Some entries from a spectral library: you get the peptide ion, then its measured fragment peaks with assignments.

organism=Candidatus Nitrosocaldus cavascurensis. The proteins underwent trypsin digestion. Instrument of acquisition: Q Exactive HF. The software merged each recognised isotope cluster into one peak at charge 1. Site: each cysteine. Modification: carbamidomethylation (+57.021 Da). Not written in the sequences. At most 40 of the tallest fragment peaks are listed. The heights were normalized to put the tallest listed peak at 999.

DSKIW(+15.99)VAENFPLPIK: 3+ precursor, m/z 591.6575
129.102 202 y1-H2O
130.086 82 y1-NH3
147.113 193 y1
175.071 67 a2
175.086 86
183.149 250 int(PL-CO)
184.980 50
201.087 66 int(AE)
211.144 201 int(PL)
234.123 76
244.092 56 int(EN)
260.197 56 y2
285.009 61
299.062 47
308.196 53 int(PLP)
313.151 51 b3-H2O
315.130 63 int(AEN)
316.165 54 int(IW(+15.99))
331.161 59 b3
355.069 246
357.249 999 y3
426.233 69 b4-H2O
444.243 131 b4
470.332 89 y4
567.386 798 y5
628.307 66 b5-H2O
646.319 394 b5
714.455 202 y6
727.378 88 b6-H2O
745.388 208 b6
798.413 57 b7-H2O
816.427 85 b7
828.497 216 y7
940.510 130 y8-NH3
945.466 66 b8
957.539 159 y8
1011.548 88 y9-NH3
1028.577 168 y9
1059.507 60 b9
1183.624 105
Estimated confidence: 90%

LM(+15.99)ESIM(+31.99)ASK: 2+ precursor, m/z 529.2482
84.081 114 imm K-NH3
86.097 999 imm L/I
129.102 221 y1-H2O
138.055 144
147.113 110 y1
153.102 80
158.964 172
169.134 152
175.119 168
180.102 693
197.128 131 b2-CH4SO
210.124 218
210.607 78
234.145 138 y2
244.100 83
244.165 84
261.126 185 b2
277.121 120
305.182 104 y3
415.845 139
433.855 99
435.851 89
447.231 111
465.244 230
468.213 125 y4
472.706 75 y8^2
560.314 76
581.295 79 y5
633.297 233
668.329 297 y6
704.334 76
779.359 114 y7-H2O
781.373 105
797.370 668 y7
819.394 183
838.402 171
880.405 364 y8-CH4SO
944.404 219 y8
993.483 824
1056.591 152
Estimated confidence: 90%